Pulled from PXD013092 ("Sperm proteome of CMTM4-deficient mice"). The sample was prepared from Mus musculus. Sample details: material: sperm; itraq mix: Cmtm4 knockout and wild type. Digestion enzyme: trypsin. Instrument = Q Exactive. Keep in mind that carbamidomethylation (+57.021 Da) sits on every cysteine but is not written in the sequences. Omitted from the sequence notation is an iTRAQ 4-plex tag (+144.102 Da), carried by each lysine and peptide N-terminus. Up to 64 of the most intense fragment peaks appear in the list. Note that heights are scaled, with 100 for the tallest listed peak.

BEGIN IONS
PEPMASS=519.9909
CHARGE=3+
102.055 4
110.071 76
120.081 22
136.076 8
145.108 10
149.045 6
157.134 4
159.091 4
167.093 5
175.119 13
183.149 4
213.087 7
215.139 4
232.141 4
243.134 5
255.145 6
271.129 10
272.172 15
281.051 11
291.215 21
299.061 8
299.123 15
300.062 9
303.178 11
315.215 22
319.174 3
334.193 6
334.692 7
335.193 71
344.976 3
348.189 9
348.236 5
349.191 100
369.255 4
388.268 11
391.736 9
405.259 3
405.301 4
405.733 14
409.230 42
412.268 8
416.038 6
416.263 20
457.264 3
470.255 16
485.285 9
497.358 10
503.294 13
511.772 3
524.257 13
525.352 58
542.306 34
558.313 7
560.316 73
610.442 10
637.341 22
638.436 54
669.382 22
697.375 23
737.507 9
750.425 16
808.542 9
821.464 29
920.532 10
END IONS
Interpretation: GLPLLVALLDHPR (confidence 99%)
Error: -1.0 ppm
Bonds covered: 11 of 12
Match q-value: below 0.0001
Taxon: Mus musculus
Neutral mass: 1556.951 Da
Order taken from the database: G1-L2
Interpreted peaks:
- 175.12: y_1
- 272.17: y_2
- 409.23: y_3
- 524.26: y_4
- 637.34: y_5
- 319.17: y_5 2+
- 750.43: y_6
- 821.46: y_7
- 920.53: y_8
- 315.22: b_2
- 412.27: b_3
- 525.35: b_4
- 638.44: b_5
- 737.51: b_6
- 808.54: b_7
- 255.15: y_2-NH3
- 497.36: a_4
- 610.44: a_5
- 110.07: imm(H)
- 145.11: tag ion